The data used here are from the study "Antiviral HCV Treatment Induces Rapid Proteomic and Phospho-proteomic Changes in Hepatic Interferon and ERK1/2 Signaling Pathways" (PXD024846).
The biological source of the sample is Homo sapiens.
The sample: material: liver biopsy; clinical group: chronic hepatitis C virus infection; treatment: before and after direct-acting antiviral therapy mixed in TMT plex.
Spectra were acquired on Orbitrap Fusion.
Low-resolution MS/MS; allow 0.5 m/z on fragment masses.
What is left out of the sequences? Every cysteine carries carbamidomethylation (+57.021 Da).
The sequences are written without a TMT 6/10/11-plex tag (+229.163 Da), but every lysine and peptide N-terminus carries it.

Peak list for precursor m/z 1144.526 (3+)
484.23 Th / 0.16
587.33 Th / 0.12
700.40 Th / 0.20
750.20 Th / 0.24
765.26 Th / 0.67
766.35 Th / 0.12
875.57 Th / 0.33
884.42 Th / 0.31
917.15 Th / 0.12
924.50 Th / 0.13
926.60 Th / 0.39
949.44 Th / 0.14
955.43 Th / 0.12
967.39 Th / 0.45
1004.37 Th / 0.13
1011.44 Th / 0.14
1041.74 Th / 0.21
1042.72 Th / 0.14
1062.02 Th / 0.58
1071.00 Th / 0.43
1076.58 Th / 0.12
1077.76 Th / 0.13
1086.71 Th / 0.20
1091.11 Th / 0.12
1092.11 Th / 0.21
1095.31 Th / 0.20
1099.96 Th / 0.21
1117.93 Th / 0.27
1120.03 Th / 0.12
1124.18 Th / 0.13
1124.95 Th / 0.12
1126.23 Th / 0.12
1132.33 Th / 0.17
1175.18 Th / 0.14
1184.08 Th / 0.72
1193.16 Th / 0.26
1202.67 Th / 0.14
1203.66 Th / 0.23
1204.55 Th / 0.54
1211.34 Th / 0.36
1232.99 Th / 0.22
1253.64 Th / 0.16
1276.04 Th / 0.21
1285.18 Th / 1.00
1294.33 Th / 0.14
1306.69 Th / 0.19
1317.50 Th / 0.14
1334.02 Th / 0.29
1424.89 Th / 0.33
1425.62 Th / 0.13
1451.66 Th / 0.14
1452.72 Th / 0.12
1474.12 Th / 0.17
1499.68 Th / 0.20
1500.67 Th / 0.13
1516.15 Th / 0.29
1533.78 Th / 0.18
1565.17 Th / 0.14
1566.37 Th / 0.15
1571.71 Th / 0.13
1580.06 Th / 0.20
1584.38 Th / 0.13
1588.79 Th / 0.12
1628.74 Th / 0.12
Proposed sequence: KLPEPLSWRS(+79.97)DEEDEDSDFGEEQR, moderate or KLPEPLS(+79.97)WRSDEEDEDSDFGEEQR, very weak
The doubt is over which residue is modified.
From protein: Glycerol-3-phosphate acyltransferase 1, mitochondrial (GPAM, Q9HCL2)
Species: Homo sapiens
Precursor neutral mass: 3430.556 Da
Peak assignments for the first candidate: y6 = 765.26 | y8 = 967.39 | y8(2+) = 484.23 | y10 = 1211.34 | y13 = 1584.38 | y20(2+) = 1253.64 | b1 = 587.33 | b2 = 700.40 | b4 = 926.60 | b11(2+) = 924.50 | b16(2+) = 1232.99 | b18(2+) = 1334.02 | b22(2+) = 1565.17 | b23(3+) = 1086.71 | b11-98(2+) = 875.57 | b14-98(2+) = 1062.02 | b16-98(2+) = 1184.08 | b18-98(2+) = 1285.18 | b21-98(2+) = 1451.66 | b22-98(2+) = 1516.15 | y20-98(2+) or y19(2+) = 1204.55 | y6+i = 766.35